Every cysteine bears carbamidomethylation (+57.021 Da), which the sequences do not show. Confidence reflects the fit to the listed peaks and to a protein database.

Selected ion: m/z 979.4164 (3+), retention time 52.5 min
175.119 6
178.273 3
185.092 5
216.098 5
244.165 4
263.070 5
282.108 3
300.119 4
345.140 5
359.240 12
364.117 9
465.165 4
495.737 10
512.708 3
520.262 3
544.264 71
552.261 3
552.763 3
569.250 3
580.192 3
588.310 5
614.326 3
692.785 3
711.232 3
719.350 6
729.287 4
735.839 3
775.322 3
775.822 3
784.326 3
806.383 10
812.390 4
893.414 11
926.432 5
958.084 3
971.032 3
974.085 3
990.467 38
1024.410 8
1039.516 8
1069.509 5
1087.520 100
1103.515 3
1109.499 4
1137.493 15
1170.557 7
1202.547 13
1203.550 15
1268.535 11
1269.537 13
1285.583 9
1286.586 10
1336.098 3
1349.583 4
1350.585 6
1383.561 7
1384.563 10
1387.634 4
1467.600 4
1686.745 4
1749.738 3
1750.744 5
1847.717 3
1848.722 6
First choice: TNEIRS[Phospho]ENLMDTTM[Oxidation]DPPSSMNDALR with an M+2 precursor, probability 0.99
Mods: phosphorylation on S6 and oxidation on M14; Monoisotopic mass: 2933.2242 Da; Matched intensity: 88%; Bond coverage: 17 of 24; From protein: DNA replication licensing factor MCM7 (MCM7, P38132); Organism: Saccharomyces cerevisiae; Order not shown by the fragments: T1-N2, I4-R5, S6-N8, N21-D22, A23-L24
Ions assigned:
175.119	y1+
359.240	y3+
588.310	y5+
719.350	y6+
806.383	y7+
893.414	y8+
990.467	y9+
495.737	y9++
1087.520	y10+
544.264	y10++
1202.547	y11+
1349.583	y12+
216.098	b2+
345.140	b3+
614.326	b5+
1024.410	b8+
512.708	b8++
1137.493	b9+
569.250	b9++
1268.535	b10+
1383.561	b11+
1847.717	b15+
1069.509	y10-H2O+
812.390	b7-H3PO4+
926.432	b8-H3PO4+
1039.516	b9-H3PO4+
520.262	b9-H3PO4++
1170.557	b10-H3PO4+
1285.583	b11-H3PO4+
784.326	b13-H2O++
1749.738	b15-H3PO4+
1109.499	a9+
185.092	internal PS
263.070	internal M[Oxidation]D
364.117	internal TM[Oxidation]D
465.165	internal DTTM[Oxidation]
1203.550	y11+ isotope
1269.537	b10+ isotope
1286.586	b11-H3PO4+ isotope
1350.585	y12+ isotope
1384.563	b11+ isotope
1750.744	b15-H3PO4+ isotope
1848.722	b15+ isotope

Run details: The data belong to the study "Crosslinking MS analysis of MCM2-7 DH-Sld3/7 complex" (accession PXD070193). Source organism: Saccharomyces cerevisiae. For digestion, trypsin was used. Measurements were performed with Orbitrap Fusion Lumos as the instrument.